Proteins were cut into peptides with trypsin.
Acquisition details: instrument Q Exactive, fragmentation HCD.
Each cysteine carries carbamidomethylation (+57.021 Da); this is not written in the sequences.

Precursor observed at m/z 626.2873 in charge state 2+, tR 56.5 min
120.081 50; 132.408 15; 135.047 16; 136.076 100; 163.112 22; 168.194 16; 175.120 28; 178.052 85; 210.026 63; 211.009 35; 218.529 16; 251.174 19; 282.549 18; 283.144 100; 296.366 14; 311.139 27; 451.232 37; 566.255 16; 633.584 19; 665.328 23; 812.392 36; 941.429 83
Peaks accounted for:
imm(Y): 136.076
a2: 283.144
y7: 941.429
imm(F): 120.081
y3: 451.232
y6: 812.392
y1: 175.120
b2: 311.139
y5: 665.328
y4: 566.255
Peptide candidates:
- YFEFVDFER: 99%
Calculated monoisotopic mass: 1250.5608 Da
Precursor error: -0.6 ppm
Cleavages seen: 6 of 8
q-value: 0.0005